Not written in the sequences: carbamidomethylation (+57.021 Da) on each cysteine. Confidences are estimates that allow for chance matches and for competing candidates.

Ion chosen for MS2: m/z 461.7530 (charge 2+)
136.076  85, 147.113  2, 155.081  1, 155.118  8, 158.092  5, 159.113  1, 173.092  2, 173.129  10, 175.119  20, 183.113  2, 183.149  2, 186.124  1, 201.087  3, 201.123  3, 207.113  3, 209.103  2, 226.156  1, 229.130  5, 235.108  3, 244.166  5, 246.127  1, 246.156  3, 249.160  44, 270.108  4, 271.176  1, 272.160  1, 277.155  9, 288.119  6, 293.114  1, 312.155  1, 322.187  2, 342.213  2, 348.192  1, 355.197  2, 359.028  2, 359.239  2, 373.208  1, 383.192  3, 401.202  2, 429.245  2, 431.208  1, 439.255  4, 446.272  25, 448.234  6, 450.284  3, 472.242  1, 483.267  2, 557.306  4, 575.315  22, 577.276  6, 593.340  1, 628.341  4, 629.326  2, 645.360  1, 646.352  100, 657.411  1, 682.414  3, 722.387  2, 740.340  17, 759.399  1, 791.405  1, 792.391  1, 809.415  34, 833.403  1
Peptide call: LYAESLAR (prob. 80%); else IYAESLAR (prob. 15%)
Mass alone cannot separate the I and L versions.
Neutral mass: 921.491 Da
Fragment annotation (first sequence): 136.076 imm(Y); 158.092 y1-17; 173.092 int. AE-28; 173.129 int. SL-28; 175.119 y1; 183.113 int. SL-18; 201.087 int. AE; 201.123 int. SL; 207.113 int. YA-28; 229.130 y2-17; 235.108 int. YA; 246.156 y2; 249.160 a2; 270.108 int. AES-18; 272.160 int. SLA; 277.155 b2; 288.119 int. AES; 342.213 y3-17; 348.192 b3; 359.239 y3; 401.202 int. AESL; 429.245 y4-17; 446.272 y4; 557.306 y5-18; 575.315 y5; 628.341 y6-18; 629.326 y6-17; 646.352 y6; 791.405 y7-18; 792.391 y7-17; 809.415 y7

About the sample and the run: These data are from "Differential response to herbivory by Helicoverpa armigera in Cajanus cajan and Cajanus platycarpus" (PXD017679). Organism of origin: Cajanus cajan. Experimental condition: material: leaf. The digestion used trypsin. MS instrument: Q Exactive HF.